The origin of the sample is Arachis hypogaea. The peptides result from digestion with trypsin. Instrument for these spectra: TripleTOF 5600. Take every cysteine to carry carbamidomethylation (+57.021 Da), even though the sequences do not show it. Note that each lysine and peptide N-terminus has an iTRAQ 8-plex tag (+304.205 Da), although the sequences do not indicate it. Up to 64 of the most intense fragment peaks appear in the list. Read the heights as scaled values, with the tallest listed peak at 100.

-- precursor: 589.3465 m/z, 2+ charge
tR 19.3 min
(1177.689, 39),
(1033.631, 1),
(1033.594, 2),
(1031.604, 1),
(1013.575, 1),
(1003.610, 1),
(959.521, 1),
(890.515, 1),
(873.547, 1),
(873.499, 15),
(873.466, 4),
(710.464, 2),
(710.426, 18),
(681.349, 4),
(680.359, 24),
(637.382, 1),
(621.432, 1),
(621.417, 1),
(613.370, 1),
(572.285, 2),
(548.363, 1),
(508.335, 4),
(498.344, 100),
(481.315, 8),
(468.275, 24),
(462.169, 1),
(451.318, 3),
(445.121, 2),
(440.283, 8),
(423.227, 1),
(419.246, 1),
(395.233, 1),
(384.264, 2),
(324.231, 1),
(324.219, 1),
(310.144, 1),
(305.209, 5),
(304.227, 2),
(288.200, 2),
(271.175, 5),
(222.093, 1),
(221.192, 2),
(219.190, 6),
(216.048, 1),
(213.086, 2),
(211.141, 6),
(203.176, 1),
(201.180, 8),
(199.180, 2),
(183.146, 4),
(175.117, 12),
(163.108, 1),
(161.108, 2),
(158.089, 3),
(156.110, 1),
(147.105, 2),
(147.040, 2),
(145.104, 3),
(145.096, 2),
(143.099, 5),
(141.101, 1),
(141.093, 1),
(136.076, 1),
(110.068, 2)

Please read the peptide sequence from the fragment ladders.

A precursor at m/z 589.3465 with charge 2+ means a neutral mass of 1176.678 Da.

y ladder (C-terminus first), start = water + proton (19.018):
y1 175.117: +156.099 = R
y2 288.200: +113.083 = L/I
y4 498.344: +210.144 = possibly L/I + P (order not shown)
y5 613.370: +115.026 = D
y6 710.426: +97.056 = P
Interval from the last y ion to the full peptide (MH+): 467.26 = Y with the terminal +304.21

Beginning at a proton (1.007), read the b ions from the N-terminus:
b1 468.275: +467.268 = Y with the terminal +304.21
b3 680.359: +212.084 = possibly D + P (order not shown)

Result: YPD[210.144]LR, incomplete where a mass is shown. Mass does not tell L from I, so L stands for either.

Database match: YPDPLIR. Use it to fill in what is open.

PL weighs 210.137, for the gap of 210.144.
The peptide's calculated mass is 1176.681 Da.

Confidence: very strong, 99%
What each peak is:
175.117: y1
288.200: y2
498.344: y4
613.370: y5
710.426: y6
468.275: b1
680.359: b3
271.175: y2-NH3
384.264: y3-NH3
481.315: y4-NH3
440.283: a1
1177.689: precursor
213.086: PD internal
310.144: PDP internal
324.231: PLI internal
423.227: PDPL internal
136.076: Y immonium